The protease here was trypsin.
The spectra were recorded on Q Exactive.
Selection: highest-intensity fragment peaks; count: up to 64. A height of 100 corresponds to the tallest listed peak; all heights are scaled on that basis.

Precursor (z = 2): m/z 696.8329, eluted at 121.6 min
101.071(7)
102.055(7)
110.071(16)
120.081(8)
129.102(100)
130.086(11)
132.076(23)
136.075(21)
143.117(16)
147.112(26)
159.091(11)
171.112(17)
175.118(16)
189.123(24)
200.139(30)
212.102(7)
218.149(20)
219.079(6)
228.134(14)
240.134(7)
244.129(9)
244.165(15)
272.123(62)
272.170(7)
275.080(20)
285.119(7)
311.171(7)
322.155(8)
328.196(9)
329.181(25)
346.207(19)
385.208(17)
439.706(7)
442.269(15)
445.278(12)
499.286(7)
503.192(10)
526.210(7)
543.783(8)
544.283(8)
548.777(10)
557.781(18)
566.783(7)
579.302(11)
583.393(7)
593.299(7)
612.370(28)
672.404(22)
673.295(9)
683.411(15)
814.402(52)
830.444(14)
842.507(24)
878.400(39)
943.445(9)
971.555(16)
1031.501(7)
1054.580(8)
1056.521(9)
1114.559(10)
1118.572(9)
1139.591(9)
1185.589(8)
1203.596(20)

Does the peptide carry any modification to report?
Yes, the peptide bears carbamidomethylation on C2 and oxidation on M3.

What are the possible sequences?
NC(+57.02)M(+15.99)EGINLVQAK [secure, 99%]

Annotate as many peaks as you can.
101.071,Q immonium
102.055,E immonium
129.102,y1-H2O
130.086,y1-NH3
147.112,y1
200.139,y2-H2O
218.149,y2
275.080,b2
328.196,y6-NH3 2+
329.181,y3-NH3
346.207,y3
445.278,y4
672.404,y6
842.507,y8
971.555,y9
1054.580,y10-CH4SO
1118.572,y10

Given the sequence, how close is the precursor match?
Expected m/z 696.8341; deviation -1.8 ppm.

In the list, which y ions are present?
y1, y2, y3, y4, y6, y8, y9 and y10.